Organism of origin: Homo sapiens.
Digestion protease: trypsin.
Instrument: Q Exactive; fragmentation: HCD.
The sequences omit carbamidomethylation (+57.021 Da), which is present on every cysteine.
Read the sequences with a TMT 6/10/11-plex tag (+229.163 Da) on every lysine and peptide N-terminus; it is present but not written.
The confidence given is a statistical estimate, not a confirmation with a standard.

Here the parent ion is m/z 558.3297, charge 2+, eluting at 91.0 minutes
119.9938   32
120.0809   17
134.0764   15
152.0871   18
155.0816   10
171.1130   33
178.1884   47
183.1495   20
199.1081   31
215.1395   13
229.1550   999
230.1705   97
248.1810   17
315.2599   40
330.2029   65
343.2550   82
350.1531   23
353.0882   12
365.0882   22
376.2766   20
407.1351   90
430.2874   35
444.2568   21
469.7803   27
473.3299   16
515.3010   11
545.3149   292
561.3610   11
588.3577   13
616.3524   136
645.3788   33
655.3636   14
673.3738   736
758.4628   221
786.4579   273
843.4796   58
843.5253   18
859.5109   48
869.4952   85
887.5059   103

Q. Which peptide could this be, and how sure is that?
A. LSDAGITPL [99%]

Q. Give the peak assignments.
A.
y2	229.1550
y3	330.2029
b1	343.2550
b2	430.2874
b3	545.3149
b4	616.3524
b5	673.3738
b6	786.4579
b7	887.5059
b5-18	655.3636
b7-18	869.4952
a1	315.2599
a4	588.3577
a5	645.3788
a6	758.4628
a7	859.5109
int. GI	171.1130
int. TP	199.1081
int. IT	215.1395
whole tag	230.1705

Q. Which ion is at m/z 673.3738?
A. Peak m/z 673.3738 -> b5: the first 5 residues (LSDAG), charge 1+.

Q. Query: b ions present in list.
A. b1, b2, b3, b4, b5, b6 and b7.

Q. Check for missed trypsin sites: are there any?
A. No.